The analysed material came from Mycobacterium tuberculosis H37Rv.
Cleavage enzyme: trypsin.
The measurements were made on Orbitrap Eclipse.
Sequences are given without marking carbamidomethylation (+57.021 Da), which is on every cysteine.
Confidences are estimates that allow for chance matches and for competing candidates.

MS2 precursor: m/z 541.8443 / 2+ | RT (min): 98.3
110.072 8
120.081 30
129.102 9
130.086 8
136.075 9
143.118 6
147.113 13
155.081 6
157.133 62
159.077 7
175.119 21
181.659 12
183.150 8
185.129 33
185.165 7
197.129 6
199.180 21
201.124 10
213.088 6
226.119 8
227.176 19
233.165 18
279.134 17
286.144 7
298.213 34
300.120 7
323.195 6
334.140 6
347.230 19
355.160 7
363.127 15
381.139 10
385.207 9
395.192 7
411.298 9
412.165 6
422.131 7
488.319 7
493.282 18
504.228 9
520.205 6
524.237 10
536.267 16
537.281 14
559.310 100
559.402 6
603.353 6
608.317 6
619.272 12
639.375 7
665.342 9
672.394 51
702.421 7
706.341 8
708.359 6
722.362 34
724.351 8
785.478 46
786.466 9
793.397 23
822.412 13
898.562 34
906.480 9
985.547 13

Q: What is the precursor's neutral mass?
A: The m/z less the proton mass (1.00728), all multiplied by 2, is 1081.674 Da.

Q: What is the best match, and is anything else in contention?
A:
- ALLLIPDSIK - 0.99

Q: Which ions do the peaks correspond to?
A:
| m/z | ion |
|---|---|
| 559.31 | y5 |
| 157.13 | a2 |
| 672.39 | y6 |
| 785.48 | y7 |
| 898.56 | y8 |
| 298.21 | b3 |
| 185.13 | b2 |
| 199.18 | internal LL-CO |
| 347.23 | y3 |
| 227.18 | internal LL |
| 147.11 | y1 |
| 201.12 | internal SI |
| 129.10 | y1-H2O |
| 411.30 | b4 |
| 130.09 | y1-NH3 |
| 300.12 | internal PDS |
| 213.09 | internal PD |

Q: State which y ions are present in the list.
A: y1, y3, y5, y6, y7 and y8.

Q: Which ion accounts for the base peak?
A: The ion y5 gives the peak at m/z 559.310; it corresponds to the last 5 residues (PDSIK), charge 1+.

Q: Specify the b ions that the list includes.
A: b2, b3 and b4.